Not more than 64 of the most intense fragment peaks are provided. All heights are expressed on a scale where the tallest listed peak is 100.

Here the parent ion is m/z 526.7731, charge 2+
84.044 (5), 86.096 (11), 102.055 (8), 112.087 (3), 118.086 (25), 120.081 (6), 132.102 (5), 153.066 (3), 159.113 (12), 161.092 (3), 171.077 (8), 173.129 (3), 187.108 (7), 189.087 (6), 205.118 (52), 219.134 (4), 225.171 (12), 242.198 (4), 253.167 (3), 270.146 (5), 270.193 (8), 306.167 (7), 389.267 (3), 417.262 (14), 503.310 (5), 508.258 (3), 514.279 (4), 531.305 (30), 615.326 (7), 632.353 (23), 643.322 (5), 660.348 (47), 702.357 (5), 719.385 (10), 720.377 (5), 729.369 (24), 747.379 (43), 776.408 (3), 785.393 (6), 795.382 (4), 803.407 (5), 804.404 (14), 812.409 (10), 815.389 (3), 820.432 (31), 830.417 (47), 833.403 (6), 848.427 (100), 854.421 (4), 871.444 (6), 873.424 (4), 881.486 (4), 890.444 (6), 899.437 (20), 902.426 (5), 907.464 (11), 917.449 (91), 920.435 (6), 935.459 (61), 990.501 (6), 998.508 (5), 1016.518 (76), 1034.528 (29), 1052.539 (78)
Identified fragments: y1 +V (118.086); y2 +S (205.118); y3 +T (306.167); b2 +RI (270.193); b3 +F (417.262); b4 +N (531.305); b5 +E (660.348); b6 +S (747.379); b7 +T (848.427); b8 +S (935.459); y2-H2O (187.108); b2-NH3 (253.167); b4-NH3 (514.279); b5-NH3 (643.322); b6-H2O (729.369); b7-H2O (830.417); b8-H2O (917.449); a2 (242.198); a3 (389.267); a4 (503.310); a5 (632.353); a6 (719.385); a7 (820.432); a8 (907.464); p (1052.539); int(ST-CO) (161.092); int(ST-H2O) (171.077); int(ST) (189.087); immonium E-H2O (84.044); immonium L/I (86.096); immonium E (102.055); immonium R-NH3 (112.087); immonium F (120.081)
Proposed sequence: RIFNESTSV
Confidence in the match: very high, 99%
Mods: none
Backbone bonds with an ion: 7 of 8
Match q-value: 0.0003
Protein's organism: Homo sapiens
Neutral mass: 1051.532 Da

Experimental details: Sample source (organism): Homo sapiens. The sample: run type: fraction series; strain: SK-N-MC expressing HLA-A*02:01; material: cells; health: Ewing sarcoma; treatment: untreated; extract: HLA class I peptides (bb7.2 immunoprecipitation); fraction: 6. Was there a digestion step? No, the peptides were measured without protease treatment. Which instrument? Orbitrap Fusion.